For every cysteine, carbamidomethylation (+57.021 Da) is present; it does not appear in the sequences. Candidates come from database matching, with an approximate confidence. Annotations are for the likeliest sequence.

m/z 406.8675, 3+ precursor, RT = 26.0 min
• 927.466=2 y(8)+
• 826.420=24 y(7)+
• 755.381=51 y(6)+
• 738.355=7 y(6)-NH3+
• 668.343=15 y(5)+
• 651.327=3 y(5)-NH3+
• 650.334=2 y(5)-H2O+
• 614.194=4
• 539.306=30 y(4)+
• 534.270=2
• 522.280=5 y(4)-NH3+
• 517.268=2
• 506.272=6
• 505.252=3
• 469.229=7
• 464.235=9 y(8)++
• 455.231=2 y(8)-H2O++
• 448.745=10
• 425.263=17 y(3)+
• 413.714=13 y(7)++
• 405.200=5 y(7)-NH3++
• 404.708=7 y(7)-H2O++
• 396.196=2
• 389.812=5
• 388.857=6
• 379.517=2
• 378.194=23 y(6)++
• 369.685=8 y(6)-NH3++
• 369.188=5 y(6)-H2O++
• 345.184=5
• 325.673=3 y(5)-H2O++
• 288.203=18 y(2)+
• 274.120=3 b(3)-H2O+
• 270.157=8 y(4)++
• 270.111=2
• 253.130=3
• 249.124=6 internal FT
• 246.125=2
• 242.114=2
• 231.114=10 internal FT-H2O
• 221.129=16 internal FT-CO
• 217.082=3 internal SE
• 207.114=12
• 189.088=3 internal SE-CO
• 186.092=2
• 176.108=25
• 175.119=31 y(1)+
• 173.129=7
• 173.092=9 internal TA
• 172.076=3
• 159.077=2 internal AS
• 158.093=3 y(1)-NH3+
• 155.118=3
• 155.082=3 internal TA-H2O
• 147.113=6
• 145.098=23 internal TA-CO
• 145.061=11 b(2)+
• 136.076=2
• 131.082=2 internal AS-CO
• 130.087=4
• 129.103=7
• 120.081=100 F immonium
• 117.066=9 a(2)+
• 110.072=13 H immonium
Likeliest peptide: GSFTASENHLR
P(correct): 0.99
Elemental formula: C51H79N17O18
Monoisotopic mass: 1217.5789 Da
Cleavages seen: 9 of 10
Source protein: Tumor necrosis factor receptor superfamily member 1A (TNFRSF1A, P19438)
Precursor neutral mass: 1217.581 Da

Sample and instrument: Species of origin: Homo sapiens. Dissociation method: HCD.